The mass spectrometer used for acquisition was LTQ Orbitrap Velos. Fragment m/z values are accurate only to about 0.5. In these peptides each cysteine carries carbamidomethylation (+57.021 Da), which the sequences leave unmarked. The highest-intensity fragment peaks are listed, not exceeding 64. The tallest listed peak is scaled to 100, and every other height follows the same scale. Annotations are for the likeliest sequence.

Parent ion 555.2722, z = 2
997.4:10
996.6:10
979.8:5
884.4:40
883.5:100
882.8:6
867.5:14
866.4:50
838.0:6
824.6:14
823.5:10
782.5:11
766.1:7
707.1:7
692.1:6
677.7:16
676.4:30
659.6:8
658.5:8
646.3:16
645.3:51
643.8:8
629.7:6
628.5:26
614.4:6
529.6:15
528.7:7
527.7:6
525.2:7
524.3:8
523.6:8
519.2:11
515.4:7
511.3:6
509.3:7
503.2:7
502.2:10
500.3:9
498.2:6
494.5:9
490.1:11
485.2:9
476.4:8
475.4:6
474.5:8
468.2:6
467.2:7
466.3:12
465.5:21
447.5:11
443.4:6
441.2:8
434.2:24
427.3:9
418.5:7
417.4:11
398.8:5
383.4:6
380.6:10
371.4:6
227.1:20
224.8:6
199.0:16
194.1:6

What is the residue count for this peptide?
It has 9 residues.

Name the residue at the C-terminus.
It is lysine (K).

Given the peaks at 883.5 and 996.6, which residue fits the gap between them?
They sit 113.1 apart, and that matches leucine or isoleucine (L/I) (residue mass 113.1).

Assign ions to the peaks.
mz,ion
645.3,y5
883.5,y7 +S(ph)A
996.6,y8 +L
227.1,b2 +LL
465.5,b4 +S(ph)A
824.6,b7 +VME
628.5,y5-NH3
866.4,y7-NH3
823.5,b8-H3PO4
646.3,y5 isotope
867.5,y7-NH3 isotope
884.4,y7 isotope

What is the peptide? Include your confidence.
LLS(ph)AVMEPK(ac)
Confidence in the match: 0.95

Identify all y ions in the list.
y5, y7 and y8.

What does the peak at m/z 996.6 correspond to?
For m/z 996.6, the assignment is y8: the last 8 residues (LSAVMEPK), charge 1+.

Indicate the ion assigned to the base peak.
The ion at m/z 883.5 is y7, corresponding to the last 7 residues (SAVMEPK), charge 1+.

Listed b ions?
b2, b4 and b7.